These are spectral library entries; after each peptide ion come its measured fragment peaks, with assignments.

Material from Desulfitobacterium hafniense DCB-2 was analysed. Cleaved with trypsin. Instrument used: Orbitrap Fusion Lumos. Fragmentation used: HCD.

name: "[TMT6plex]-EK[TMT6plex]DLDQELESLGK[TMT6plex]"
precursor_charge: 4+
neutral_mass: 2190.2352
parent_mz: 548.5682
ions:
  - mz: 102.055
    intensity: 6.7
    label: "imm E"
  - mz: 173.129
    intensity: 9.8
  - mz: 178.251
    intensity: 2.4
  - mz: 199.072
    intensity: 2.7
  - mz: 230.171
    intensity: 13.0
    label: "intact tag"
  - mz: 241.083
    intensity: 2.4
  - mz: 243.135
    intensity: 2.5
    label: "int(EL)"
  - mz: 376.278
    intensity: 10.8
    label: "y1"
  - mz: 415.223
    intensity: 4.2
  - mz: 416.255
    intensity: 24.7
    label: "b3 2+"
  - mz: 432.297
    intensity: 3.2
  - mz: 433.300
    intensity: 100.0
    label: "y2"
  - mz: 472.797
    intensity: 9.4
    label: "b4 2+"
  - mz: 481.310
    intensity: 2.3
  - mz: 529.810
    intensity: 5.0
  - mz: 530.311
    intensity: 66.5
    label: "b5 2+"
  - mz: 538.824
    intensity: 10.2
  - mz: 546.384
    intensity: 14.1
    label: "y3"
  - mz: 580.343
    intensity: 8.9
  - mz: 593.841
    intensity: 3.2
  - mz: 594.341
    intensity: 39.4
    label: "b6 2+"
  - mz: 633.417
    intensity: 23.7
    label: "y4"
  - mz: 644.865
    intensity: 25.7
  - mz: 650.352
    intensity: 3.2
    label: "b7-NH3 2+"
  - mz: 658.361
    intensity: 6.6
  - mz: 658.862
    intensity: 80.7
    label: "b7 2+"
  - mz: 701.406
    intensity: 4.7
    label: "int(K[TMT6plex]DLD)"
  - mz: 715.404
    intensity: 13.9
    label: "b8 2+"
  - mz: 715.906
    intensity: 15.1
    label: "b8 2+ isotope"
  - mz: 744.449
    intensity: 5.0
    label: "y5-H2O"
  - mz: 762.460
    intensity: 10.4
    label: "y5"
  - mz: 779.926
    intensity: 8.8
    label: "b9 2+"
  - mz: 780.427
    intensity: 12.8
    label: "b9 2+ isotope"
  - mz: 814.437
    intensity: 8.3
    label: "b10-H2O 2+"
  - mz: 814.938
    intensity: 11.9
    label: "b10-H2O 2+ isotope"
  - mz: 823.442
    intensity: 2.9
    label: "b10 2+"
  - mz: 823.943
    intensity: 3.6
    label: "b10 2+ isotope"
  - mz: 902.488
    intensity: 2.6
  - mz: 1059.615
    intensity: 3.7
    label: "b5"
  - mz: 1159.590
    intensity: 2.6
ID confidence: confident, 98%

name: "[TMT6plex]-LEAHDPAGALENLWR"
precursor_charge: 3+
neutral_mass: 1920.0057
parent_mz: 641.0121
ions:
  - mz: 110.072
    intensity: 54.4
    label: "imm H"
  - mz: 141.103
    intensity: 13.0
    label: "int(PA-CO)"
  - mz: 159.093
    intensity: 5.8
    label: "imm W"
  - mz: 169.098
    intensity: 7.5
    label: "int(PA)"
  - mz: 175.120
    intensity: 14.9
    label: "y1"
  - mz: 185.093
    intensity: 4.2
  - mz: 226.120
    intensity: 12.6
    label: "int(PAG)"
  - mz: 230.172
    intensity: 12.8
    label: "intact tag"
  - mz: 253.095
    intensity: 10.2
    label: "int(HD)"
  - mz: 269.162
    intensity: 5.5
  - mz: 297.158
    intensity: 9.3
    label: "int(PAGA)"
  - mz: 315.261
    intensity: 6.3
    label: "a1"
  - mz: 326.705
    intensity: 34.3
  - mz: 340.702
    intensity: 25.5
    label: "b4 2+"
  - mz: 343.257
    intensity: 12.5
    label: "b1"
  - mz: 344.174
    intensity: 8.2
    label: "y2-NH3"
  - mz: 357.179
    intensity: 5.8
    label: "int(LEN)"
  - mz: 361.201
    intensity: 6.7
    label: "y2"
  - mz: 362.224
    intensity: 12.8
  - mz: 398.216
    intensity: 77.2
    label: "b5 2+"
  - mz: 444.305
    intensity: 9.1
    label: "a2"
  - mz: 446.743
    intensity: 7.6
    label: "b6 2+"
  - mz: 472.300
    intensity: 64.3
    label: "b2"
  - mz: 482.262
    intensity: 4.3
    label: "b7 2+"
  - mz: 510.773
    intensity: 6.5
    label: "b8 2+"
  - mz: 515.343
    intensity: 17.9
    label: "a3"
  - mz: 534.349
    intensity: 4.3
  - mz: 543.338
    intensity: 100.0
    label: "b3"
  - mz: 571.302
    intensity: 4.3
    label: "y4-NH3"
  - mz: 588.329
    intensity: 18.8
    label: "y4"
  - mz: 652.402
    intensity: 9.8
    label: "a4"
  - mz: 680.398
    intensity: 12.0
    label: "b4"
  - mz: 697.424
    intensity: 4.4
  - mz: 717.372
    intensity: 17.0
    label: "y5"
  - mz: 795.425
    intensity: 43.5
    label: "b5"
  - mz: 830.457
    intensity: 18.9
    label: "y6"
  - mz: 901.494
    intensity: 12.7
    label: "y7"
  - mz: 958.516
    intensity: 58.2
    label: "y8"
  - mz: 1029.553
    intensity: 37.2
    label: "y9"
  - mz: 1126.606
    intensity: 51.3
    label: "y10"
ID confidence: confident, 99%

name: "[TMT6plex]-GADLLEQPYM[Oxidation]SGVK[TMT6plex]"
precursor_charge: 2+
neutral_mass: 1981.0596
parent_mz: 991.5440
ions:
  - mz: 173.150
    intensity: 4.8
  - mz: 178.248
    intensity: 6.9
  - mz: 178.255
    intensity: 18.4
  - mz: 230.171
    intensity: 56.1
    label: "intact tag"
  - mz: 287.192
    intensity: 8.3
    label: "b1"
  - mz: 315.260
    intensity: 9.6
  - mz: 330.235
    intensity: 8.0
    label: "a2"
  - mz: 343.255
    intensity: 13.1
  - mz: 358.230
    intensity: 5.6
    label: "b2"
  - mz: 376.277
    intensity: 30.4
    label: "y1"
  - mz: 463.308
    intensity: 5.3
  - mz: 473.257
    intensity: 100.0
    label: "b3"
  - mz: 475.346
    intensity: 7.2
    label: "y2"
  - mz: 506.319
    intensity: 10.1
  - mz: 522.315
    intensity: 4.6
  - mz: 532.368
    intensity: 22.2
    label: "y3"
  - mz: 558.348
    intensity: 6.7
    label: "a4"
  - mz: 577.357
    intensity: 7.1
  - mz: 586.342
    intensity: 39.3
    label: "b4"
  - mz: 593.353
    intensity: 4.8
  - mz: 619.400
    intensity: 16.3
    label: "y4"
  - mz: 671.431
    intensity: 12.6
    label: "a5"
  - mz: 699.426
    intensity: 32.3
    label: "b5"
  - mz: 702.437
    intensity: 16.2
    label: "y5-CH4SO"
  - mz: 706.395
    intensity: 25.5
  - mz: 800.473
    intensity: 7.6
    label: "a6"
  - mz: 828.469
    intensity: 46.8
    label: "b6"
  - mz: 845.496
    intensity: 13.8
  - mz: 865.502
    intensity: 6.3
    label: "y6-CH4SO"
  - mz: 890.482
    intensity: 5.5
  - mz: 928.531
    intensity: 11.7
    label: "a7"
  - mz: 956.527
    intensity: 51.8
    label: "b7"
  - mz: 959.540
    intensity: 18.8
    label: "parent-CH4SO 2+"
  - mz: 962.553
    intensity: 48.1
    label: "y7-CH4SO"
  - mz: 1026.551
    intensity: 6.2
    label: "y7"
  - mz: 1073.586
    intensity: 5.6
  - mz: 1090.611
    intensity: 5.6
    label: "y8-CH4SO"
  - mz: 1188.649
    intensity: 6.5
  - mz: 1219.651
    intensity: 8.2
    label: "y9-CH4SO"
  - mz: 1445.823
    intensity: 4.6
    label: "y11-CH4SO"
ID confidence: confident, 99%

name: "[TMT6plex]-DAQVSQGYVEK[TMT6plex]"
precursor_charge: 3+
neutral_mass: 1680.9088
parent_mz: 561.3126
ions:
  - mz: 101.071
    intensity: 6.0
    label: "imm Q"
  - mz: 136.076
    intensity: 63.4
    label: "imm Y"
  - mz: 175.119
    intensity: 15.3
  - mz: 178.254
    intensity: 28.2
  - mz: 186.088
    intensity: 5.5
    label: "int(QG)"
  - mz: 193.098
    intensity: 13.0
  - mz: 216.099
    intensity: 10.0
    label: "int(SQ)"
  - mz: 230.171
    intensity: 63.6
    label: "intact tag"
  - mz: 230.178
    intensity: 5.4
  - mz: 235.145
    intensity: 7.1
  - mz: 272.651
    intensity: 7.7
  - mz: 273.120
    intensity: 7.1
    label: "int(SQG)"
  - mz: 315.675
    intensity: 14.9
  - mz: 345.199
    intensity: 12.3
    label: "b1"
  - mz: 359.214
    intensity: 6.6
  - mz: 365.240
    intensity: 7.6
  - mz: 376.277
    intensity: 61.7
    label: "y1"
  - mz: 388.241
    intensity: 8.1
    label: "a2"
  - mz: 393.235
    intensity: 11.0
  - mz: 416.236
    intensity: 25.6
    label: "b2"
  - mz: 433.262
    intensity: 16.9
  - mz: 440.724
    intensity: 6.5
  - mz: 458.243
    intensity: 15.3
  - mz: 470.242
    intensity: 8.4
  - mz: 487.310
    intensity: 14.3
    label: "y2-H2O"
  - mz: 505.320
    intensity: 77.4
    label: "y2"
  - mz: 516.301
    intensity: 13.5
    label: "a3"
  - mz: 544.295
    intensity: 100.0
    label: "b3"
  - mz: 552.830
    intensity: 12.0
  - mz: 604.389
    intensity: 51.1
    label: "y3"
  - mz: 613.316
    intensity: 6.7
  - mz: 615.368
    intensity: 12.8
    label: "a4"
  - mz: 643.364
    intensity: 37.9
    label: "b4"
  - mz: 712.385
    intensity: 16.0
    label: "b5-H2O"
  - mz: 730.395
    intensity: 13.5
    label: "b5"
  - mz: 767.452
    intensity: 12.5
    label: "y4"
  - mz: 824.474
    intensity: 18.4
    label: "y5"
  - mz: 858.455
    intensity: 10.0
    label: "b6"
  - mz: 915.476
    intensity: 36.6
    label: "b7"
  - mz: 1051.547
    intensity: 6.0
ID confidence: confident, 99%

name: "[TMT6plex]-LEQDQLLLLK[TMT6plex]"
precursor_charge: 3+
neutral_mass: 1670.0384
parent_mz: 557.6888
ions:
  - mz: 101.071
    intensity: 4.7
    label: "imm Q"
  - mz: 133.061
    intensity: 4.6
  - mz: 199.181
    intensity: 11.5
    label: "int(LL-CO)"
  - mz: 226.083
    intensity: 2.8
  - mz: 227.067
    intensity: 4.8
  - mz: 227.176
    intensity: 5.5
    label: "int(LL)"
  - mz: 230.171
    intensity: 18.9
    label: "intact tag"
  - mz: 244.094
    intensity: 10.2
    label: "int(QD)"
  - mz: 300.683
    intensity: 4.7
  - mz: 315.261
    intensity: 3.8
    label: "a1"
  - mz: 337.116
    intensity: 2.4
  - mz: 338.100
    intensity: 2.8
  - mz: 343.256
    intensity: 18.5
    label: "b1"
  - mz: 349.684
    intensity: 2.5
  - mz: 358.197
    intensity: 9.4
  - mz: 366.710
    intensity: 5.6
  - mz: 376.278
    intensity: 70.8
    label: "y1"
  - mz: 422.227
    intensity: 3.6
  - mz: 444.305
    intensity: 2.5
    label: "a2"
  - mz: 448.149
    intensity: 2.4
  - mz: 472.300
    intensity: 32.6
    label: "b2"
  - mz: 478.769
    intensity: 4.1
  - mz: 489.328
    intensity: 5.0
  - mz: 489.363
    intensity: 90.8
    label: "y2"
  - mz: 572.364
    intensity: 3.1
    label: "a3"
  - mz: 600.359
    intensity: 28.9
    label: "b3"
  - mz: 602.447
    intensity: 61.4
    label: "y3"
  - mz: 643.401
    intensity: 2.3
  - mz: 698.362
    intensity: 2.7
    label: "b4-NH3"
  - mz: 715.386
    intensity: 62.4
    label: "b4"
  - mz: 715.532
    intensity: 26.3
    label: "y4"
  - mz: 732.413
    intensity: 12.0
  - mz: 815.450
    intensity: 16.3
    label: "a5"
  - mz: 828.617
    intensity: 4.1
    label: "y5"
  - mz: 843.445
    intensity: 100.0
    label: "b5"
  - mz: 928.535
    intensity: 9.9
    label: "a6"
  - mz: 939.506
    intensity: 2.3
    label: "b6-NH3"
  - mz: 956.530
    intensity: 41.2
    label: "b6"
  - mz: 1069.615
    intensity: 8.3
    label: "b7"
  - mz: 1070.617
    intensity: 9.1
    label: "b7 isotope"
ID confidence: confident, 99%